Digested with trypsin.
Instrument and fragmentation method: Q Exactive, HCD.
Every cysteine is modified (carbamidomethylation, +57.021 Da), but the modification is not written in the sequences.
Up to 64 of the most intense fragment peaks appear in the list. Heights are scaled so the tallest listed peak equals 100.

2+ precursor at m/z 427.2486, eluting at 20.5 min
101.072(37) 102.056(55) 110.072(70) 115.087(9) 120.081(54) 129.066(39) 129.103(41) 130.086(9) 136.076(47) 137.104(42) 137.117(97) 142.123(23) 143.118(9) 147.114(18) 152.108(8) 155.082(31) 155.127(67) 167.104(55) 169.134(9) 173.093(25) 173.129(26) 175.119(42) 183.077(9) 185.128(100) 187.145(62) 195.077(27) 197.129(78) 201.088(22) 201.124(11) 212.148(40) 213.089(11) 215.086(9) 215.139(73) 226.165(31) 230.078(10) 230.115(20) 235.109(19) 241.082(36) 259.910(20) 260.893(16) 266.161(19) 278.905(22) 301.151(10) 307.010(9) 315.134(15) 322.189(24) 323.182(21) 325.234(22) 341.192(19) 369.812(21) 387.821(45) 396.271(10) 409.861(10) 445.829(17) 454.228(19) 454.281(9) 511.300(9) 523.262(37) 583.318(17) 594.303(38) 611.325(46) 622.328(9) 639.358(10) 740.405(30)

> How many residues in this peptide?
It contains 8 residues.

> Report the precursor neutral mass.
852.483 Da = 2 × (m/z − 1.00728).

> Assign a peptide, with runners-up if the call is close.
LTQDAVAK(+8.01) 99%

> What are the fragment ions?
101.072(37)[imm Q] 102.056(55)[?] 110.072(70)[?] 115.087(9)[?] 120.081(54)[?] 129.066(39)[?] 129.103(41)[?] 130.086(9)[?] 136.076(47)[?] 137.104(42)[?] 137.117(97)[y1-H2O] 142.123(23)[?] 143.118(9)[?] 147.114(18)[?] 152.108(8)[?] 155.082(31)[?] 155.127(67)[y1] 167.104(55)[?] 169.134(9)[?] 173.093(25)[?] 173.129(26)[?] 175.119(42)[?] 183.077(9)[?] 185.128(100)[?] 187.145(62)[a2] 195.077(27)[?] 197.129(78)[b2-H2O] 201.088(22)[?] 201.124(11)[?] 212.148(40)[?] 213.089(11)[?] 215.086(9)[?] 215.139(73)[b2] 226.165(31)[y2] 230.078(10)[?] 230.115(20)[?] 235.109(19)[?] 241.082(36)[?] 259.910(20)[?] 260.893(16)[?] 266.161(19)[?] 278.905(22)[?] 301.151(10)[?] 307.010(9)[?] 315.134(15)[?] 322.189(24)[?] 323.182(21)[?] 325.234(22)[y3] 341.192(19)[?] 369.812(21)[?] 387.821(45)[?] 396.271(10)[y4] 409.861(10)[?] 445.829(17)[?] 454.228(19)[?] 454.281(9)[?] 511.300(9)[y5] 523.262(37)[?] 583.318(17)[?] 594.303(38)[?] 611.325(46)[?] 622.328(9)[y6-NH3] 639.358(10)[y6] 740.405(30)[y7]